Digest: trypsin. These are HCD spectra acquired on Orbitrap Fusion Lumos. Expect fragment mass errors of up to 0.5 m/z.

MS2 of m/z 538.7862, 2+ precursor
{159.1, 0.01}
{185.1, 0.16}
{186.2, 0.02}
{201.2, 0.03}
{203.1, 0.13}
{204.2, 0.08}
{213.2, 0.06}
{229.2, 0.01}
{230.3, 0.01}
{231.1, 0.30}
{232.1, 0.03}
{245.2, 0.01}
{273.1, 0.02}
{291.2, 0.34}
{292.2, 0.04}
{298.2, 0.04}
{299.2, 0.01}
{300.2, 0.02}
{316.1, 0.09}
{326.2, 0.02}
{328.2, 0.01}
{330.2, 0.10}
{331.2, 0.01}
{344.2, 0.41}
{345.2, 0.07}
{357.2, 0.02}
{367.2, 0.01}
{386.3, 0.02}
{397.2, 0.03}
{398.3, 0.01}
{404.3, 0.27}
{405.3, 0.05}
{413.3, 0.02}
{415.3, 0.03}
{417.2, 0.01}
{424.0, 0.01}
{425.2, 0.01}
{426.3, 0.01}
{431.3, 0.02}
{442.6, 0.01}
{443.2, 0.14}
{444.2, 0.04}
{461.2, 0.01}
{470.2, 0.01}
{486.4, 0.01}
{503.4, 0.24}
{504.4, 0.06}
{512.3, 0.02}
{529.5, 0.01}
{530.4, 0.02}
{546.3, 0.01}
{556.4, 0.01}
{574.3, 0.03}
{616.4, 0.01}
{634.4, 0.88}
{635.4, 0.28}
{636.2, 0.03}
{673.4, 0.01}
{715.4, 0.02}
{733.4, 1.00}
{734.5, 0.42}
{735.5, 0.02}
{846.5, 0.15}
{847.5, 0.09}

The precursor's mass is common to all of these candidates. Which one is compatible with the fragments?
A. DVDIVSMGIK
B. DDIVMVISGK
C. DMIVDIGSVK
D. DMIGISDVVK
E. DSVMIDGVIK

Option B. Ion matches (b and y): 4 for A, 14 for B, 2 for C, 4 for D and 2 for E.

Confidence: high, 99%
Peaks accounted for: 733.4 y7, 634.4 y6, 734.5 y7 iso1, 344.2 b3, 291.2 y3, 231.1 b2, 635.4 y6 iso1, 404.3 y4, 503.4 y5, 846.5 y8, 443.2 b4, 203.1 a2, 847.5 y8 iso1, 316.1 a3, 204.2 y2, 504.4 y5 iso1, 213.2 b2-H2O, 405.3 y4 iso1, 444.2 b4 iso1, 415.3 a4, 574.3 b5, 326.2 b3-H2O